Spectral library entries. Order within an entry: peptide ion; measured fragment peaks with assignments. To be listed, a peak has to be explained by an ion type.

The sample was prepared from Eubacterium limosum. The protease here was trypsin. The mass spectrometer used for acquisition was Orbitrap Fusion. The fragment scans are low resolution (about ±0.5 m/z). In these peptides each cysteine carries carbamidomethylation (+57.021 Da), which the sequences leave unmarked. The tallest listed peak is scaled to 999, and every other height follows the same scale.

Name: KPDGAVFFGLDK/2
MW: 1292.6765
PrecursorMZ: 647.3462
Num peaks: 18
209.2 104 b2-NH3
226.2 72 b2
262.2 78 y2
323.3 78 b3-H2O
341.2 108 b3
583.3 184 y11^2
638.7 999 precursor-H2O^2
726.5 86 y6
825.6 191 y7
862.5 79 b8
953.5 380 y9
954.6 69 y9 M+1
1032.5 90 b10
1033.4 73 b10 M+1
1068.6 325 y10
1069.6 70 y10 M+1
1165.7 277 y11
1166.6 138 y11 M+1
Conf.: 0.99

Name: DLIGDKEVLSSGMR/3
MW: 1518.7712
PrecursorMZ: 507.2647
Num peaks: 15
201.1 215 a2
229.2 246 b2
325.7 203 y6^2
363.2 252 y3
435.8 302 b8^2
450.2 271 y4
451.4 87 y4 M+1
492.4 999 b9^2
501.3 613 precursor-H2O^3
535.9 291 b10^2
537.2 594 y5
538.3 121 y5 M+1
570.4 205 b11-H2O^2
589.7 570 y11^2
646.5 907 y12^2
Conf.: 0.99

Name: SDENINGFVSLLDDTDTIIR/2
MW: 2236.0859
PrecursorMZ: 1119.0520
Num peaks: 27
502.4 90 y4
833.4 265 y7
834.5 98 y7 M+1
860.4 139 b8-NH3
948.5 545 y8
949.4 169 y8 M+1
959.4 266 b9-NH3
976.4 290 b9
977.5 157 b9 M+1
1061.6 523 y9
1062.5 318 y9 M+1
1158.4 105 b11-H2O
1159.5 177 b11-NH3
1174.6 217 y10
1175.6 140 y10 M+1
1261.6 999 y11
1262.7 639 y11 M+1
1272.7 146 b12-NH3
1289.6 126 b12
1290.6 102 b12 M+1
1360.7 305 y12
1507.7 108 y13
1519.7 100 b14
1564.8 218 y14
1565.8 161 y14 M+1
1678.7 258 y15
1679.8 209 y15 M+1
Conf.: 0.99

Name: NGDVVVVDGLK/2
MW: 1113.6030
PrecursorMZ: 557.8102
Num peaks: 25
172.0 103 b2
287.1 270 b3
317.2 60 y3
358.2 116 a4
369.1 58 b4-NH3
386.1 482 b4
387.2 70 b4 M+1
432.2 93 y4
468.1 159 b5-NH3
485.2 326 b5
486.2 79 b5 M+1
531.3 334 y5
532.2 117 y5 M+1
549.0 999 precursor-H2O^2
567.3 51 b6-NH3
584.3 128 b6
630.4 726 y6
631.3 167 y6 M+1
683.4 52 b7
729.4 905 y7
730.3 370 y7 M+1
828.5 317 y8
829.4 155 y8 M+1
943.5 83 y9
968.5 64 b10
Conf.: 0.99